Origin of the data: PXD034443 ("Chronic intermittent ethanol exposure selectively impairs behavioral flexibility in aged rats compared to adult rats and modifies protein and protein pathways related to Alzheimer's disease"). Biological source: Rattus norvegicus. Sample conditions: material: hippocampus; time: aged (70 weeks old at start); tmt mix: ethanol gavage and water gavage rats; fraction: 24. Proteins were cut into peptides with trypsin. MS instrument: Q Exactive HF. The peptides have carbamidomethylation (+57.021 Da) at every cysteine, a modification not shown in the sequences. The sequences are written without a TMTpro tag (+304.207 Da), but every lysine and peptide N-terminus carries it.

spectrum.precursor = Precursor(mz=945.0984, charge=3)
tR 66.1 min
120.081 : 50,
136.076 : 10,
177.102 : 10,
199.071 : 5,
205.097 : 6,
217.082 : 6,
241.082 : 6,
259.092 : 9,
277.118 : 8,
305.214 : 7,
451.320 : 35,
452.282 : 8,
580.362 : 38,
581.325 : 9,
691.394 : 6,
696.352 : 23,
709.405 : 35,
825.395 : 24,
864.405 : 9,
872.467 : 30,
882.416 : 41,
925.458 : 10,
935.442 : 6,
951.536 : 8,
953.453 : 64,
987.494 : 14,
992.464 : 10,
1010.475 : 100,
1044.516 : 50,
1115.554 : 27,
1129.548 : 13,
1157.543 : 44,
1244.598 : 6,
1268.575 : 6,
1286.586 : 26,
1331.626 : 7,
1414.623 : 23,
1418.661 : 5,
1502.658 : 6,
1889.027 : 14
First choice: FEDEGAGFEESSEAGDYEEK 99%
Bonds covered: 19 of 19
Protein match: Microtubule-associated protein 1B (Map1b, P15205)
Residues: 919-938
Neutral mass: 2832.273 Da
Order taken from the database: none
Matched peaks:
120.081 : 50 immonium F,
136.076 : 10 immonium Y,
177.102 : 10 GF-28 internal,
199.071 : 5 ES-18 internal,
205.097 : 6 GF internal,
217.082 : 6 ES internal,
241.082 : 6 EE-18 internal,
259.092 : 9 EE internal,
277.118 : 8 FE internal,
305.214 : 7 tag ion,
451.320 : 35 y1,
452.282 : 8 b1,
580.362 : 38 y2,
581.325 : 9 b2,
691.394 : 6 y3-18,
696.352 : 23 b3,
709.405 : 35 y3,
825.395 : 24 b4,
864.405 : 9 b5-18,
872.467 : 30 y4,
882.416 : 41 b5,
925.458 : 10 a6,
935.442 : 6 b6-18,
951.536 : 8 ?,
953.453 : 64 b6,
987.494 : 14 y5,
992.464 : 10 b7-18,
1010.475 : 100 b7,
1044.516 : 50 y6,
1115.554 : 27 y7,
1129.548 : 13 a8,
1157.543 : 44 b8,
1244.598 : 6 y8,
1268.575 : 6 b9-18,
1286.586 : 26 b9,
1331.626 : 7 y9,
1414.623 : 23 ?,
1418.661 : 5 y10,
1502.658 : 6 b11,
1889.027 : 14 ?